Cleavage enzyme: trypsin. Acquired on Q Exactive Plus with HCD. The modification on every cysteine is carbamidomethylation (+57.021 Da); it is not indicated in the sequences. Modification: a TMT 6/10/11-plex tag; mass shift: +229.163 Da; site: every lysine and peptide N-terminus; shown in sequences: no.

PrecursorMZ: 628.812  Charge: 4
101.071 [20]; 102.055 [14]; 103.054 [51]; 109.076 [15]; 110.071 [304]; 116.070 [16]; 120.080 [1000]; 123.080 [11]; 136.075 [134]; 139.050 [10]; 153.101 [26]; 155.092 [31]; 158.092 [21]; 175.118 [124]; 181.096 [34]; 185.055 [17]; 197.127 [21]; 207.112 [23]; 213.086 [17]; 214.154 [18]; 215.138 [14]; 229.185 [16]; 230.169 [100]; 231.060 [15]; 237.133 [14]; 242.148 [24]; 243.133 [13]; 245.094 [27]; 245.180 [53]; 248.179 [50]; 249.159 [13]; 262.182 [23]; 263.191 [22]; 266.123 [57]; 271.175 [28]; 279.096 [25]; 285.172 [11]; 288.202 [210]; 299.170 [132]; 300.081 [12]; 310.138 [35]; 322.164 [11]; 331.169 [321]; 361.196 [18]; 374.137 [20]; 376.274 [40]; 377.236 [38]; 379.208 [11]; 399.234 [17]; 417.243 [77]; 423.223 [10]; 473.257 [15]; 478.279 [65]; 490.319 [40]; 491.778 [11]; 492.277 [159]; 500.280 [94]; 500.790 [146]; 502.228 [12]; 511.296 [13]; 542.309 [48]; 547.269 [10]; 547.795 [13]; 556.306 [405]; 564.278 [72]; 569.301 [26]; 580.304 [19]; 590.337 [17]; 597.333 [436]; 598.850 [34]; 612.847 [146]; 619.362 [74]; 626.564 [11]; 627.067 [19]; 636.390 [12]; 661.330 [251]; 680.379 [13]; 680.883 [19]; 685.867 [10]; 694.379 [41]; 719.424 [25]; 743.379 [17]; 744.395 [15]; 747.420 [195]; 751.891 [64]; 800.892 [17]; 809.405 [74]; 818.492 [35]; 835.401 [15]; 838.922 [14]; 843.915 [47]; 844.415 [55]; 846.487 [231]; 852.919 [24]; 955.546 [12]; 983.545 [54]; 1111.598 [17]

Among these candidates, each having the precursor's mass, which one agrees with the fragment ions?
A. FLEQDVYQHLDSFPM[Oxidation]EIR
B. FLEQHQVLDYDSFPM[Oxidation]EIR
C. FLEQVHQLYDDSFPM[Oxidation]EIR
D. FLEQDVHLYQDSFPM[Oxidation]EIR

C
Matched ions (b and y): 13 for A, 16 for B, 20 for C and 13 for D.

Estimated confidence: 99%
Matched peaks:
  101.071 imm Q
  102.055 imm E
  110.071 imm H
  120.080 imm F
  136.075 imm Y
  158.092 y1-NH3
  175.118 y1
  214.154 internal QL-CO
  215.138 internal LE-CO
  230.169 cleaved tag
  231.060 internal DD
  237.133 internal VH
  242.148 internal QL
  243.133 internal LE
  245.094 internal PM[Oxidation]
  266.123 internal HQ
  271.175 y2-NH3
  279.096 internal YD
  288.202 y2
  299.170 y5-CH4SO++
  322.164 y5-H2O++
  331.169 y5++
  374.137 internal PM[Oxidation]E
  377.236 b1
  379.208 internal HQL
  399.234 y3-H2O
  417.243 y3
  490.319 b2
  492.277 b6++
  500.280 y4-CH4SO
  547.795 b7-NH3++
  556.306 b7++
  564.278 y4
  597.333 y5-CH4SO
  612.847 b8++
  619.362 b3
  661.330 y5
  685.867 b9-NH3++
  694.379 b9++
  719.424 a4
  743.379 b10-NH3++
  744.395 y6-CH4SO
  747.420 b4
  751.891 b10++
  800.892 b11-NH3++
  809.405 b11++
  818.492 a5
  843.915 b12-H2O++
  844.415 b12-NH3++
  846.487 b5
  852.919 b12++
  955.546 a6
  983.545 b6
  1111.598 b7